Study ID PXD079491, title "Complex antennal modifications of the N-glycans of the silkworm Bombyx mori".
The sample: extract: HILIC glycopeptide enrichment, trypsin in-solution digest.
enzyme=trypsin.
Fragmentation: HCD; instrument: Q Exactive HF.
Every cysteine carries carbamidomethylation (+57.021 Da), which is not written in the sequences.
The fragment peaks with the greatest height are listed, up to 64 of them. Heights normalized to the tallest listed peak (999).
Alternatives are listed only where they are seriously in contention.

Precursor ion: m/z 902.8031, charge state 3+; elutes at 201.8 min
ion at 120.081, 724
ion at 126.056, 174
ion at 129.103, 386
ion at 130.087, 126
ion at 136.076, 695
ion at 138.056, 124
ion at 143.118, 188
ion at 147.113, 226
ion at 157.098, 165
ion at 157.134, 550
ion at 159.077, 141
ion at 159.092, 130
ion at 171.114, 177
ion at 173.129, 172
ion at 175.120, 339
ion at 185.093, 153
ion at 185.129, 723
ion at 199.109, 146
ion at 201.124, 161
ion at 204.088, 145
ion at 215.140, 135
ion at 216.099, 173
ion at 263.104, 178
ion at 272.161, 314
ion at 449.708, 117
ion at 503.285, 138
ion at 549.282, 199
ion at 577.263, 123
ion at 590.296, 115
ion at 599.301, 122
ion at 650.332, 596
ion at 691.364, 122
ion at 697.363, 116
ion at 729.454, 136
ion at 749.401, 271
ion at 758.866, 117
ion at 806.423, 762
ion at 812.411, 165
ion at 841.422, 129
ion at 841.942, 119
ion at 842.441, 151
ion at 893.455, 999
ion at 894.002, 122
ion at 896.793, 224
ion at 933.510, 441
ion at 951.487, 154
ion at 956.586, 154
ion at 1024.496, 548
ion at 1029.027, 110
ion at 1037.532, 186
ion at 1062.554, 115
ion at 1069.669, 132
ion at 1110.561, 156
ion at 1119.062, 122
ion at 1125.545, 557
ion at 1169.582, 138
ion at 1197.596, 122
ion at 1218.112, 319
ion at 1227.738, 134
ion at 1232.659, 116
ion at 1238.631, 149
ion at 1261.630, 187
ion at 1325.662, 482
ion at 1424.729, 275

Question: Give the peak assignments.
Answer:
175.12  y1
549.28  y4
650.33  y5
749.40  y6
806.42  y7
893.46  y8
1024.50  y9
1125.55  y10
1238.63  y11
1325.66  y12
1424.73  y13
1037.53  y19++
1119.06  y20++
1169.58  y21++
1218.11  y22++
812.41  y22+++
1261.63  y23++
841.42  y23+++
185.13  b2
272.16  b3
691.36  b13++
841.94  b16++
1029.03  b20++
157.13  a2
896.79  precursor-H2O+++
129.10  internal GV-CO
157.10  internal GV
159.08  internal AS
171.11  internal PT-CO
173.13  internal SL-CO
185.09  internal SP
199.11  internal PT
201.12  internal SL
215.14  internal LT
136.08  imm. Y
842.44  b16++ M+1

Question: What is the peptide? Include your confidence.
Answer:
1. LASPTYGDLNHLVSLTMSGVTTCLR	confident